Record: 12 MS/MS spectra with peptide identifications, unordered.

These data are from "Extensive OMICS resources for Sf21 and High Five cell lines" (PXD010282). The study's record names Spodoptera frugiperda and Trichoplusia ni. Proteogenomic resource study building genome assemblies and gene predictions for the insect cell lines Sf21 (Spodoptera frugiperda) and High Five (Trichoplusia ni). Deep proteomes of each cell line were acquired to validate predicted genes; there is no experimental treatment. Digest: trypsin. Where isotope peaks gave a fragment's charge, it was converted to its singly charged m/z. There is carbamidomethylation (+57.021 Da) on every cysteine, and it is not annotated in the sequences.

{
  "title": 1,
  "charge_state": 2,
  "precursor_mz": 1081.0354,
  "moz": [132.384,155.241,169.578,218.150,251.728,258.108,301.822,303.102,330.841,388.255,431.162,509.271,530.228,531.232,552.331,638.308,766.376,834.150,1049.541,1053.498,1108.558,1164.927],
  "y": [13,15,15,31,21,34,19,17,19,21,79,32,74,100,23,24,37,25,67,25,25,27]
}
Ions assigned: y2 +AK at 218.15, y4 +YQ at 509.27, y5 +E at 638.31, y6 +Q at 766.38, y9 +QTI at 1108.56, b9 at 1053.50
Ranking:
1) M(+15.99)LDENAHLIQTIQEYQAK: 0.90
PTMs: oxidation on M1
Formula: C93H149N25O32S
Theoretical neutral mass: 2160.0521 Da
Mass error: +1.9 ppm

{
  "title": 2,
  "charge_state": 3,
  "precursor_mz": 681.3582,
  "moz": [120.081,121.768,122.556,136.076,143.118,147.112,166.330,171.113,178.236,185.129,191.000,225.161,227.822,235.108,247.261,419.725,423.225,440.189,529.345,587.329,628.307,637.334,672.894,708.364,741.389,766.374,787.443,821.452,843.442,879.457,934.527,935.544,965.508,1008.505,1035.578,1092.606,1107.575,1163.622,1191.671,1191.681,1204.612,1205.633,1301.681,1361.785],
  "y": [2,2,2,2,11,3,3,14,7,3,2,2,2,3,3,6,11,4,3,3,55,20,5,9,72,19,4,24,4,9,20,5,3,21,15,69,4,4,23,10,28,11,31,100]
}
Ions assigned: y5 at 637.33, y6 +E at 766.37, y7 +I at 879.46, y8 +E at 1008.51, y9 +V at 1107.58, y10 +P at 1204.61, y11 +P at 1301.68, b6 at 628.31, b7 +L at 741.39, b8++ +P at 419.73, b11 +PVE at 1163.62, internal IA at 185.13, internal DLPP at 423.23, immonium Y at 136.08
Ranking:
1) RGDIADLPPVEIEGYLER: 0.90
PTMs: none
Formula: C90H144N24O30
Theoretical neutral mass: 2041.0480 Da
Mass error: +2.3 ppm

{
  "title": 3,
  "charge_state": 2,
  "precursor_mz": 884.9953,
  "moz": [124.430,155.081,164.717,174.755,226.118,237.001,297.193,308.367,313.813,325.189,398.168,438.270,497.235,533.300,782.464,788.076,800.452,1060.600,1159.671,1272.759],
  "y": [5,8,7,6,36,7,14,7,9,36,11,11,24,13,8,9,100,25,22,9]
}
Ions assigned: y5 at 533.30, y8 +PGI at 800.45, y10 +FL at 1060.60, y11 +V at 1159.67, y12 +L at 1272.76, b5 at 398.17, b6 +V at 497.24, internal PG at 155.08, internal PGA at 226.12, internal PGAV at 325.19, internal PGAVL at 438.27
Ranking:
1) GDPGAVLVFLPGIGEISK: 0.90
PTMs: none
Formula: C82H133N19O24
Theoretical neutral mass: 1767.9771 Da
Mass error: -0.6 ppm

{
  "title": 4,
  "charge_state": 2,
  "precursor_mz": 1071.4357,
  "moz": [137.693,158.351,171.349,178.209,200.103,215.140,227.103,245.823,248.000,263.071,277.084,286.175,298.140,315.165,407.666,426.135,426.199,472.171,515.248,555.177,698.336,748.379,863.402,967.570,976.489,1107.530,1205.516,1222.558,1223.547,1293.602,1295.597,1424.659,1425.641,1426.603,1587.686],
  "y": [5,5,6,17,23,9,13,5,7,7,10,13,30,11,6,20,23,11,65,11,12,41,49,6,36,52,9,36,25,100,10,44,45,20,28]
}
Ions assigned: y6 at 748.38, y7 +D at 863.40, y8 +L at 976.49, y9 +M at 1107.53, y10 +D at 1222.56, y11 +A at 1293.60, y13 +YM at 1587.69, b3 +YDM(+15.99) at 426.14, b4 +E at 555.18, internal DM(+15.99) at 263.07, internal M(+15.99)E at 277.08
Ranking:
1) YDM(+15.99)EYMADMLDNTNLMR: 0.99
PTMs: oxidation on M3
Formula: C88H136N22O32S4
Theoretical neutral mass: 2140.8574 Da
Mass error: -0.3 ppm

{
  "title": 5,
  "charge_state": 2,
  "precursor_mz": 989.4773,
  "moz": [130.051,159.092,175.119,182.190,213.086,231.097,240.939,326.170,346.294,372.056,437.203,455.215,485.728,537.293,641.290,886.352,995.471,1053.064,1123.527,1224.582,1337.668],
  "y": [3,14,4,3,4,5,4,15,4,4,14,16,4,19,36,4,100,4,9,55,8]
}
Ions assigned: y1 +R at 175.12, y4 +PQH at 537.29, y8 at 995.47, y9 +Q at 1123.53, y10 +T at 1224.58, y11 +I at 1337.67, b3 +(-17.03)-QLT at 326.17, b4 +E at 455.22, b5 +W at 641.29, b4-H2O at 437.20, internal TE-H2O at 213.09, internal TE at 231.10, immonium W at 159.09
Ranking:
1) (-17.03)-QLTEWITQPMTEPQHR: 0.99
PTMs: cyclisation to pyroglutamate on the N-terminus
Formula: C87H132N24O27S
Theoretical neutral mass: 1976.9414 Da
Mass error: -0.7 ppm

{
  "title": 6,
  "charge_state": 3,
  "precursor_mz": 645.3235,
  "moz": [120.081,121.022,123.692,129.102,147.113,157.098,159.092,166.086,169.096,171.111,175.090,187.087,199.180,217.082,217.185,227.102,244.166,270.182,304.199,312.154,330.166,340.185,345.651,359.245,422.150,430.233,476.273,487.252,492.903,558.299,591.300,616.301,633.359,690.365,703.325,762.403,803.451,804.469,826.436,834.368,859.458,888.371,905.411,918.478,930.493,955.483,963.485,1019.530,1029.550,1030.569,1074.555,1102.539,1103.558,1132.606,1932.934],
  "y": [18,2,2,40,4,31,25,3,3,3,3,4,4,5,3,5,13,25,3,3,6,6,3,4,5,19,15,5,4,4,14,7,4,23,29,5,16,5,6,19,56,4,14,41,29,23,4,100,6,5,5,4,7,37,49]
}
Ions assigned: y1 +K at 147.11, y2 +P at 244.17, y5 +LFE at 633.36, y6 +E at 762.40, y7 +P at 859.46, y7++ at 430.23, y8 +A at 930.49, y9 +V at 1029.55, b3 +CNF at 422.15, b6 +PIA at 703.33, b7 +M at 834.37, b8 +A at 905.41, y1-H2O at 129.10, b8-NH3 at 888.37, internal PEL at 340.19, internal PELFE at 616.30, immonium F at 120.08
Ranking:
1) CNFPIAMAVAPELFEPK: 0.99
PTMs: only the fixed ones
Formula: C89H136N20O24S2
Theoretical neutral mass: 1932.9478 Da
Mass error: +0.5 ppm

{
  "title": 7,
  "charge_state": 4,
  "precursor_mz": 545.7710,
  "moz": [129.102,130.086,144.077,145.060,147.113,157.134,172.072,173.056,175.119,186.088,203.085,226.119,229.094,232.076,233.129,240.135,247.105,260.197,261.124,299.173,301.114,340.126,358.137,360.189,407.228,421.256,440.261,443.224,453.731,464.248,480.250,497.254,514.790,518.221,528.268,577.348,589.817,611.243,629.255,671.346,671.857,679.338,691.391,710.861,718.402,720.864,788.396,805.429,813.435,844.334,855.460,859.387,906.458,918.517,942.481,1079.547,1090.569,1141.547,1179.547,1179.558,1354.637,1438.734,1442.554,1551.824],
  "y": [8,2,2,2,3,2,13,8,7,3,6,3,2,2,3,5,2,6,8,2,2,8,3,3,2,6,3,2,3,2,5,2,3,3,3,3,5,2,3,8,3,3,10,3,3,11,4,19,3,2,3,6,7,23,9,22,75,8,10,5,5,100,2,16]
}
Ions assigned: y1 +K at 147.11, y2 +I at 260.20, y6 at 718.40, y7 +H at 855.46, y8 +S at 942.48, y9 +H at 1079.55, y10++ +V at 589.82, y11++ +Y at 671.35, y12 +P at 1438.73, y12+++ at 480.25, y13 +I at 1551.82, b2 +DG at 173.06, b7 at 629.26, y1-H2O at 129.10, y1-NH3 at 130.09, y12-H2O++ at 710.86, b7-H2O at 611.24, a2 at 145.06, internal GQI at 299.17, internal DGQ at 301.11, internal GDGQ at 358.14, internal PYVH at 497.25
Ranking:
1) DGVGDGQIPYVHSHEVTEIK: 0.99
PTMs: none
Formula: C95H146N26O33
Theoretical neutral mass: 2179.0546 Da
Mass error: +0.2 ppm

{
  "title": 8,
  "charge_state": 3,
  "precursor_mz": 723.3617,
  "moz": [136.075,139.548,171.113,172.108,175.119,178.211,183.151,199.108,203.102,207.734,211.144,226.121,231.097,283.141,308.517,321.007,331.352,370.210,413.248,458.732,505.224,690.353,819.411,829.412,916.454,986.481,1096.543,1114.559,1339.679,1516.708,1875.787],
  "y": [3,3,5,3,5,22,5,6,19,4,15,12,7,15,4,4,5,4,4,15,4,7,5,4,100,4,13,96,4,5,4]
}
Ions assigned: y1 +R at 175.12, y6 at 690.35, y7 +E at 819.41, y8 +P at 916.45, y8++ at 458.73, y10 +PT at 1114.56, y12 +PQ at 1339.68, b2 +TE at 231.10, b8 at 829.41, y4-NH3 at 413.25, y10-H2O at 1096.54, a2 at 203.10, internal LG at 171.11, internal PL-CO at 183.15, internal PT at 199.11, internal PL at 211.14, internal GPQ at 283.14
Ranking:
1) TEPLMSLGPQPTPEMEAIAR: 0.90
PTMs: none
Formula: C93H154N24O31S2
Theoretical neutral mass: 2167.0653 Da
Mass error: -0.9 ppm

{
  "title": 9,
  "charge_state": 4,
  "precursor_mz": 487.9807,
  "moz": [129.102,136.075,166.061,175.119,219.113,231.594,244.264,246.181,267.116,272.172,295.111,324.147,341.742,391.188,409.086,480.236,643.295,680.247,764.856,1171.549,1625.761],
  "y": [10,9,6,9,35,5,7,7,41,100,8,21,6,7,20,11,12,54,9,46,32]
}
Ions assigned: y1 +R at 175.12, y8++ at 480.24, y10 +PD at 1171.55, y10+++ at 391.19, y11++ +N at 643.30, y13++ +DK at 764.86, y14 +P at 1625.76, b2 +WH at 324.15
Ranking:
1) WHPDKNPDNAEEANRR: 0.90
PTMs: none
Formula: C81H121N29O28
Theoretical neutral mass: 1947.8936 Da
Mass error: +0.1 ppm

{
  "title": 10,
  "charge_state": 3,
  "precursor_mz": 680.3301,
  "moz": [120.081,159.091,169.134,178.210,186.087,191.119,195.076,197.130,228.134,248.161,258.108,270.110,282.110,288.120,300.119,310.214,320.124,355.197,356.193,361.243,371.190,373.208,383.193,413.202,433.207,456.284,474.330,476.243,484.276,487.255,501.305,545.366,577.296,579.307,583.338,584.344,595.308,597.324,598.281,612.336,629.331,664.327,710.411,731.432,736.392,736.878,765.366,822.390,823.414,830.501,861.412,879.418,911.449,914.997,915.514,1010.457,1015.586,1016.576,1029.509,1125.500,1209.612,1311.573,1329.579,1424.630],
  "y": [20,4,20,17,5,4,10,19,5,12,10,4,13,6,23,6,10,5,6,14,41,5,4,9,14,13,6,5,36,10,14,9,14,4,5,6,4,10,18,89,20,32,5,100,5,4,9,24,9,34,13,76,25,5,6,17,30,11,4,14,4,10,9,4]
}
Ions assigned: y4 at 476.24, y5 +T at 577.30, y6 +S at 664.33, y7 +T at 765.37, y7++ at 383.19, y8 +G at 822.39, y9 +G at 879.42, y10 +M at 1010.46, y11 +D at 1125.50, y13 +GF at 1329.58, b3 +ETG at 288.12, b6 +LPV at 597.32, b7 +I at 710.41, b10 +GFD at 1029.51, y9-H2O at 861.41, y13-H2O at 1311.57, y14-H2O at 1424.63, b3-H2O at 270.11, b6-H2O at 579.31, internal LPV at 310.21, internal GFD at 320.12, internal IGFD at 433.21, internal PVIGFD at 629.33, immonium F at 120.08
Ranking:
1) ETGLPVIGFDMGGTSTDVSR: 0.99
PTMs: none
Formula: C86H139N23O32S
Theoretical neutral mass: 2037.9677 Da
Mass error: +0.4 ppm

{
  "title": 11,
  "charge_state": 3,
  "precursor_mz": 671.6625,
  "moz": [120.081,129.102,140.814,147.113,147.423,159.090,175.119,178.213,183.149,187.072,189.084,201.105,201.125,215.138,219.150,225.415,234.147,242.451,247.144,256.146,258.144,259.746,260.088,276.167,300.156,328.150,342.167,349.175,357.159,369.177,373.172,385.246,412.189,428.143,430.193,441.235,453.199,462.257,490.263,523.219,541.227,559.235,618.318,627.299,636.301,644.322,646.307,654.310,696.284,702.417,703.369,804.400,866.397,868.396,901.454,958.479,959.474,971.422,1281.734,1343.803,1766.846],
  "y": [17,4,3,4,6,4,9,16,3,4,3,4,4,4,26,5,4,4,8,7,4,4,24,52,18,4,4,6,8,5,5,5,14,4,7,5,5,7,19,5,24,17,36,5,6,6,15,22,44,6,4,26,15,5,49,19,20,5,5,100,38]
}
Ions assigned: y1 +R at 175.12, y2 +T at 276.17, y4 +VD at 490.26, y5 +Q at 618.32, y6 +W at 804.40, y7 +P at 901.45, y8 +G at 958.48, y15 at 1766.85, b2 +VF at 247.14, a2 at 219.15, internal PPEE at 453.20, internal PPEEQD at 696.28, immonium F at 120.08, immonium W at 159.09, y8 isotope at 959.47
Ranking:
1) VFPPEEQDLGPWQVDTR: 0.99
PTMs: none
Formula: C91H133N23O29
Theoretical neutral mass: 2011.9640 Da
Mass error: +0.9 ppm

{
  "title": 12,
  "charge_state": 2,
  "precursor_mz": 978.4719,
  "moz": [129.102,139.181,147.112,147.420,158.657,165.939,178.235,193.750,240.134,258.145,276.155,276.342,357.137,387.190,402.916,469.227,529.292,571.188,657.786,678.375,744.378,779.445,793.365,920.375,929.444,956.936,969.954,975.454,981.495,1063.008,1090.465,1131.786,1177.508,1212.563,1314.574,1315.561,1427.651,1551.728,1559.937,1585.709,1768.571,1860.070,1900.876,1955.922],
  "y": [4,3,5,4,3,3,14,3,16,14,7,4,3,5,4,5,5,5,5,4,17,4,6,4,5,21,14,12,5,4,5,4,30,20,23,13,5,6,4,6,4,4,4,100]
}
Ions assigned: y1 +K at 147.11, y2 +E at 276.16, y6 at 744.38, y8 +CA at 975.45, y9 +D at 1090.47, y10 +S at 1177.51, y11 +H at 1314.57, y11++ at 657.79, y12 +L at 1427.65, y14 +SA at 1585.71, y14++ at 793.37, b3 +VSA at 258.15, b6 +LSA at 529.29, b8 +LH at 779.45, b10 +SD at 981.50, b12 +CA at 1212.56, b15 +PLE at 1551.73, y1-H2O at 129.10, y3-H2O at 387.19, b3-H2O at 240.13, prec-NH3++ at 969.95, internal PLEE at 469.23
Ranking:
1) VSALSALHSDCAPLEEEK: 0.99
PTMs: only the fixed ones
Formula: C82H134N22O31S
Theoretical neutral mass: 1954.9306 Da
Mass error: -0.7 ppm